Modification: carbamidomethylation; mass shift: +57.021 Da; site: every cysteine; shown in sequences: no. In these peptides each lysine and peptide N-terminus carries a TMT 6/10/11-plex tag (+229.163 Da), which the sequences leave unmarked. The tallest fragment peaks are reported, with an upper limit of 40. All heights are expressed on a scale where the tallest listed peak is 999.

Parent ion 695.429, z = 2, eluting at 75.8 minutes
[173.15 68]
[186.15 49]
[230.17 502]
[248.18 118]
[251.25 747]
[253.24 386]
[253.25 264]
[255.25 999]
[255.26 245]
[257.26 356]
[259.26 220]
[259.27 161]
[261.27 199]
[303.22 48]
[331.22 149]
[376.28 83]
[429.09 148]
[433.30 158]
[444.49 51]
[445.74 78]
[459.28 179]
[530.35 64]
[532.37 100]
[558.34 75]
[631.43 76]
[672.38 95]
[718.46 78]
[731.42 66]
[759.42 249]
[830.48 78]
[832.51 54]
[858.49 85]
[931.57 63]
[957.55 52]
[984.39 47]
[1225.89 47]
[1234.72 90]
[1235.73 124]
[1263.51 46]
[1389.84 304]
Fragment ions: 376.28 = y1+ +K | 433.30 = y2+ +G | 532.37 = y3+ +V | 631.43 = y4+ +V | 718.46 = y5+ +S | 832.51 = y6+ +N | 931.57 = y7+ +V | 331.22 = b1+ +T | 459.28 = b2+ +Q | 558.34 = b3+ +V | 672.38 = b4+ +N | 759.42 = b5+ +S | 858.49 = b6+ +V | 957.55 = b7+ +V | 303.22 = a1+ | 530.35 = a3+ | 731.42 = a5+ | 1389.84 = parent+ | 230.17 = intact tag
First choice: TQVNSVVGK (firm, 99%)
Elemental formula: C55[13C]8H110N14[15N]2O18
Theoretical neutral mass: 1388.8393 Da
Matched intensity: 35%
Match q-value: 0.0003
Source protein: Reticulon (A0A3Q2DVC4)
Residues: 687-695
Species: Cyprinodon variegatus
Observed mass: 1388.843 Da

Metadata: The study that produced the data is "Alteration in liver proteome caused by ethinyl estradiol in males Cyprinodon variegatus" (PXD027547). Species of origin: Cyprinodon variegatus. Sample conditions: run type: fraction series; material: liver; sex: male; TMT mix: 5 ethinyl estradiol 100 ng/L pools and 5 solvent control (DMSO) pools; time: 7 days exposure. Protease: trypsin. Run on LTQ Orbitrap Elite.